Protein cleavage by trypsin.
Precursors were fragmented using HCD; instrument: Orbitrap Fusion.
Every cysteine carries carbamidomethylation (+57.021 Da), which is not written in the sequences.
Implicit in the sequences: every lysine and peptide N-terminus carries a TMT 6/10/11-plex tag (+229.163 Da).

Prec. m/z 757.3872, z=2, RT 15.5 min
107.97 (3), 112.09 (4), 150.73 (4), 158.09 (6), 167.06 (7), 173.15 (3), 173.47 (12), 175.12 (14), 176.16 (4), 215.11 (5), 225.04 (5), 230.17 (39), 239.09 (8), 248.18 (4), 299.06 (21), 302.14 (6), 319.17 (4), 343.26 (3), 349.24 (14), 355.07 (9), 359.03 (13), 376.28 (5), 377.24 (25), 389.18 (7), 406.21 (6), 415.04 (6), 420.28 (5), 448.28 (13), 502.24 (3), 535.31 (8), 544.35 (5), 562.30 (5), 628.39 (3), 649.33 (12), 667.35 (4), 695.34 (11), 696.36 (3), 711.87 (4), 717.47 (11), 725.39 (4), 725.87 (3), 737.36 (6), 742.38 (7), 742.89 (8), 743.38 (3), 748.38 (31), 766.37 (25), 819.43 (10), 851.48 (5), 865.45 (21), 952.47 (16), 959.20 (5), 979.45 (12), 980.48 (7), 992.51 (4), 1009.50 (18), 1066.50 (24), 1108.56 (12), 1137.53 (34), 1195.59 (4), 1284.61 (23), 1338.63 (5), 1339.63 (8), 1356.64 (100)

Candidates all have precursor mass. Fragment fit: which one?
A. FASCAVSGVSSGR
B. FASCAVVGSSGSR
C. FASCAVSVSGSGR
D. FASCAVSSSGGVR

A fits best. In terms of matched b and y ions, the counts are 21 for A, 18 for B, 18 for C and 16 for D.

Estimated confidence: high, 99%
Peak labels: 230.17 is cleaved tag, 1137.53 is y12, 748.38 is y8, 377.24 is b1, 766.37 is b5, 1066.50 is y11, 865.45 is b6, 1009.50 is b8, 952.47 is b7, 175.12 is y1, 349.24 is a1, 448.28 is b2, 649.33 is y7, 1108.56 is b9, 979.45 is y10, 695.34 is b4, 819.43 is y9, 535.31 is b3, 1339.63 is b12, 389.18 is y4-NH3, 406.21 is y4, 302.14 is y3-NH3, 158.09 is y1-NH3, 215.11 is y2-NH3, 420.28 is a2, 562.30 is y6, 1195.59 is b10, 667.35 is a4, 112.09 is R-NH3 immonium, 319.17 is y3